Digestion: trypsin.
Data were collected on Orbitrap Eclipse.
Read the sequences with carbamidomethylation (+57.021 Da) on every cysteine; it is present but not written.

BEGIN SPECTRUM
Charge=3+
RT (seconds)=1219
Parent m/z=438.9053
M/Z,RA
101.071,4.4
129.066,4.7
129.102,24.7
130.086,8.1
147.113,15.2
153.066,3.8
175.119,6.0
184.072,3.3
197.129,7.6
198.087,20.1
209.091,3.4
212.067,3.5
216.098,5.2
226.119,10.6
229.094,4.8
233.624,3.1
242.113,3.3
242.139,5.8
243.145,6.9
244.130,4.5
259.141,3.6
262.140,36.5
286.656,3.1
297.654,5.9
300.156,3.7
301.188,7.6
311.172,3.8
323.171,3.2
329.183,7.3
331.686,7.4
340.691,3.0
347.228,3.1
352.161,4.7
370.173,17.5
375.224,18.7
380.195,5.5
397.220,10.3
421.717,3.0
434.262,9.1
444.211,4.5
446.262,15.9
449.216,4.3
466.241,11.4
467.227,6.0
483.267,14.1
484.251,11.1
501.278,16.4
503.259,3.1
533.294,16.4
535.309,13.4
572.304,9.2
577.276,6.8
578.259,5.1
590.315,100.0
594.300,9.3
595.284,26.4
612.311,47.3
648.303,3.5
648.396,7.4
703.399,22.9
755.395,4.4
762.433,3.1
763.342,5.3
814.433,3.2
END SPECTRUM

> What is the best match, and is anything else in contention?
KNPGSQIGSAIDK [99%]

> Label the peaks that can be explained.
147.113 = y1+ | 262.140 = y2+ | 375.224 = y3+ | 446.262 = y4+ | 533.294 = y5+ | 590.315 = y6+ | 703.399 = y7+ | 243.145 = b2+ | 397.220 = b4+ | 484.251 = b5+ | 612.311 = b6+ | 129.102 = y1-H2O+ | 130.086 = y1-NH3+ | 244.130 = y2-H2O+ | 572.304 = y6-H2O+ | 286.656 = y6-H2O++ | 814.433 = y8-NH3+ | 226.119 = b2-NH3+ | 323.171 = b3-NH3+ | 380.195 = b4-NH3+ | 466.241 = b5-H2O+ | 467.227 = b5-NH3+ | 233.624 = b5-H2O++ | 594.300 = b6-H2O+ | 595.284 = b6-NH3+ | 297.654 = b6-H2O++ | 198.087 = int SQ-H2O | 216.098 = int SQ | 242.113 = int PGS | 300.156 = int AID | 311.172 = int SQI-H2O | 329.183 = int SQI | 370.173 = int PGSQ | 101.071 = Imm-Q
Looks chimeric with: NNLTSSLK, 2+, precursor 438.74. Ions: 229.094 = b2+ | 347.228 = y3+ | 434.262 = y4+ | 535.309 = y5+ | 648.396 = y6+ | 762.433 = y7+